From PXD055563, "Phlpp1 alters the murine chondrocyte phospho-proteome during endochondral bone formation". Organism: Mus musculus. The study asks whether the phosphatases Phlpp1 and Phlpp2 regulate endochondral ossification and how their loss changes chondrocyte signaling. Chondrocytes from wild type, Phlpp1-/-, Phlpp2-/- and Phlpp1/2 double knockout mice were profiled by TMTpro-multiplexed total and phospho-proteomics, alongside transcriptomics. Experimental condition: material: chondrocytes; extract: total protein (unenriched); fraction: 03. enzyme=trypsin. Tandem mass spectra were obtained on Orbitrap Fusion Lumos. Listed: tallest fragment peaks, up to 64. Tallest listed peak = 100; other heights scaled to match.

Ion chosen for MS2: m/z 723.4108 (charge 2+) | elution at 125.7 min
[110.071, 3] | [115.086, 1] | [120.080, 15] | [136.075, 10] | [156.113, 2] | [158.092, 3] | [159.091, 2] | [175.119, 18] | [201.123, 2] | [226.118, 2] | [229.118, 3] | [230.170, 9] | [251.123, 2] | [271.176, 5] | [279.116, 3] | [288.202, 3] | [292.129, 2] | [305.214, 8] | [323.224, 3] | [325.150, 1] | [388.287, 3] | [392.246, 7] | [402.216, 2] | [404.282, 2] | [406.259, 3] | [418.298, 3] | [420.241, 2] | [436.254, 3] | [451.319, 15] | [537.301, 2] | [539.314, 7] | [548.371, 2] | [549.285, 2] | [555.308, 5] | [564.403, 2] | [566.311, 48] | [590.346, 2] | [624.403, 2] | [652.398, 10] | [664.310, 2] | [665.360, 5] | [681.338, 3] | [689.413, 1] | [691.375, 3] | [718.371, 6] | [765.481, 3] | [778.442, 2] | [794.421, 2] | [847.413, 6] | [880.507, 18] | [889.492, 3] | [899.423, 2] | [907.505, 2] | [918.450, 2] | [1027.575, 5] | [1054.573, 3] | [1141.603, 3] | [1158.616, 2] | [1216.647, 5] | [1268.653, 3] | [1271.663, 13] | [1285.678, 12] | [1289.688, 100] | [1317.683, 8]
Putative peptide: [+304.2071]-SFILDFMLR
Confidence in the match: 0.80
Other possibilities: [+304.2071]-SFLLDFMLR (0.20)
Mass alone cannot separate the I and L versions.
Annotated peaks, assuming the first: 120.08 [immonium F], 158.09 [y1-NH3], 175.12 [y1], 271.18 [y2-NH3], 288.20 [y2], 305.21 [tag ion], 392.25 [b1], 402.22 [y3-NH3], 539.31 [b2], 549.29 [y4-NH3], 566.31 [y4], 624.40 [a3], 652.40 [b3], 664.31 [y5-NH3], 681.34 [y5], 765.48 [b4], 794.42 [y6], 880.51 [b5], 889.49 [y7-H2O], 907.51 [y7], 1027.58 [b6], 1054.57 [y8], 1158.62 [b7]